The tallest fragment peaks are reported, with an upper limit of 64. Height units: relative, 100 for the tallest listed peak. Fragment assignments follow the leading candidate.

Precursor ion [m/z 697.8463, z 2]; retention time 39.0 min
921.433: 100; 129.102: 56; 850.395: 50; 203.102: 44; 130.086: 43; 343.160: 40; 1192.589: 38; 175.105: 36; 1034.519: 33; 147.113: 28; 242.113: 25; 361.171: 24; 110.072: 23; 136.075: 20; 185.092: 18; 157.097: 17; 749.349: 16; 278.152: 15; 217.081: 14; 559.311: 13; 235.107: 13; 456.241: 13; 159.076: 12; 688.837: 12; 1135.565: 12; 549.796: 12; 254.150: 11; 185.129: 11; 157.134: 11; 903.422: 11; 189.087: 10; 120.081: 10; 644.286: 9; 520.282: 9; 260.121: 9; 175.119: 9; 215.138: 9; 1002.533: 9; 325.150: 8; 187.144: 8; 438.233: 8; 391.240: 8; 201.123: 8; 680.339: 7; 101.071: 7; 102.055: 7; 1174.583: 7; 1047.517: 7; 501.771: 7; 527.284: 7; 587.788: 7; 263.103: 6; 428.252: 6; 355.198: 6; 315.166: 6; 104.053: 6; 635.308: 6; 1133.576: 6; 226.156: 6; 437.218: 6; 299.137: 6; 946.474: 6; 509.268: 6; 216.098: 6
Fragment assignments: y1 +K at 147.113, y2 +M at 278.152, y3 +I at 391.240, y4 +E at 520.282, y5 +D at 635.308, y6 +N at 749.349, y7 +T at 850.395, y8 +A at 921.433, y9 +I at 1034.519, y10 +T at 1135.565, y11 +G at 1192.589, b2 +TT at 203.102, b3 +G at 260.121, b4 +T at 361.171, y1-H2O at 129.102, y1-NH3 at 130.086, y8-H2O at 903.422, y11-H2O at 1174.583, y11-H2O(2+) at 587.788, b2-H2O at 185.092, b3-H2O at 242.113, b4-H2O at 343.160, b5-H2O at 456.241, b6-H2O at 527.284, a2 at 175.105, precursor-H2O(2+) at 688.837, internal IA-CO at 157.134, internal TG at 159.076, internal IA at 185.129, internal TI-CO at 187.144, internal TI at 215.138, internal TN at 216.098, Imm-E at 102.055, Imm-M at 104.053
Peptide call: TTGTIATNDEIMK
Reliability: almost certain
Elemental formula: C57H99N15O23S | Calculated monoisotopic mass: 1393.6759 Da | Precursor error: +1.5 ppm | Intensity explained: 72% | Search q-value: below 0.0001 | Stretches of unproven order: none

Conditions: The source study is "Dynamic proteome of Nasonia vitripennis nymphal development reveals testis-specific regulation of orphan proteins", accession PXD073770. The analysed material came from Nasonia vitripennis. Protein cleavage by trypsin. Which instrument? Q Exactive HF.